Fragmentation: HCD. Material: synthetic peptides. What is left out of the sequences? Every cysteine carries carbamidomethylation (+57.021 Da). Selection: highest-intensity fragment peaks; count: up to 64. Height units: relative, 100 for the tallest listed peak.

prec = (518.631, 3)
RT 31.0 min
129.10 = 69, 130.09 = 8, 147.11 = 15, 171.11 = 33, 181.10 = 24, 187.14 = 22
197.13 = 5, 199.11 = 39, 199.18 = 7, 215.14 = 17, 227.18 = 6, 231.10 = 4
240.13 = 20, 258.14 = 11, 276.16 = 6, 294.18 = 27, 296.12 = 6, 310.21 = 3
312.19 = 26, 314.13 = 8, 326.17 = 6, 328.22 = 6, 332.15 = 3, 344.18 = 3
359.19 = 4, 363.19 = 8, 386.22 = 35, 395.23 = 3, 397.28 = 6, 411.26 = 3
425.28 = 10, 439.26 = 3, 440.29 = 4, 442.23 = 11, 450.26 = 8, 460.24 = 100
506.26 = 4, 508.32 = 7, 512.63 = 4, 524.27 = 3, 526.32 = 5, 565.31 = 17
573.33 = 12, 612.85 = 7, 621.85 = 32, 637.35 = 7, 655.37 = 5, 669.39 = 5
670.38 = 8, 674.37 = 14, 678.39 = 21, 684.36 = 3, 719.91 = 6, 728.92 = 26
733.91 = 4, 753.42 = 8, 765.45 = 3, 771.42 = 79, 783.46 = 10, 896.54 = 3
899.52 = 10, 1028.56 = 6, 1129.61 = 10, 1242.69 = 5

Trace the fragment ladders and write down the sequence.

Precursor m/z 518.631, charge 3+, neutral mass 1552.871 Da.

y series from the C-terminal end, starting value H2O + H+ (19.018):
y1 147.11: +128.09 = K
y2 276.16: +129.05 = E
y3 363.19: +87.03 = S
y4 460.24: +97.05 = P
y5 573.33: +113.09 = L/I
y6 674.37: +101.04 = T
y7 771.42: +97.05 = P
y8 899.52: +128.10 = K
y9 1028.56: +129.04 = E
y10 1129.61: +101.05 = T
y11 1242.69: +113.08 = L/I
Last y ion to whole peptide (MH+): 311.19 = an unread stretch

b-ion ladder, read starting at the N-terminus, from a single proton (1.007):
b2 199.11: +198.10 = a gap (could be P + T, in either order)
b3 312.19: +113.08 = L/I
b4 425.28: +113.09 = L/I
b5 526.32: +101.04 = T
b6 655.37: +129.05 = E
b7 783.46: +128.09 = K

Sequence with mass gaps: [198.10]LLTEKPTLPSEK. L stands for leucine or isoleucine, which have the same mass.

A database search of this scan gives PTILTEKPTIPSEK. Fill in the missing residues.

Gap 198.10 -> PT (198.100)
Whole peptide: calculated 1552.871 Da, measured 1552.871.

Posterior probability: 99%
Fragment matches:
* 460.24 = y4
* 771.42 = y7
* 129.10 = y1-H2O
* 199.11 = b2
* 386.22 = y7++
* 171.11 = a2
* 621.85 = y11++
* 294.18 = b3-H2O
* 728.92 = y13++
* 312.19 = b3
* 181.10 = b2-H2O
* 187.14 = internal-TI-CO
* 678.39 = y12++
* 565.31 = y10++
* 215.14 = internal-TI
* 147.11 = y1
* 674.37 = y6
* 573.33 = y5
* 442.23 = y4-H2O
* 258.14 = y2-H2O
* 425.28 = b4
* 783.46 = b7
* 899.52 = y8
* 1129.61 = y10
* 450.26 = y8++
* 130.09 = y1-NH3
* 314.13 = internal-PSE
* 753.42 = y7-H2O
* 363.19 = y3
* 612.85 = y11-H2O++
* 199.18 = internal-IL-CO
* 508.32 = b5-H2O
* 637.35 = b6-H2O
* 1028.56 = y9
* 276.16 = y2
* 397.28 = a4
* 328.22 = internal-TIL
* 227.18 = internal-IL
* 326.17 = internal-LTE-H2O
* 296.12 = internal-PSE-H2O
* 719.91 = y13-H2O++
* 197.13 = internal-TI-H2O
* 1242.69 = y11
* 655.37 = b6
* 669.39 = y12-H2O++
* 526.32 = b5
* 359.19 = internal-TEK
* 440.29 = internal-KPTI
* 231.10 = internal-TE
* 512.63 = p-H2O+++
* 310.21 = internal-TIL-H2O
* 344.18 = internal-LTE
* 765.45 = b7-H2O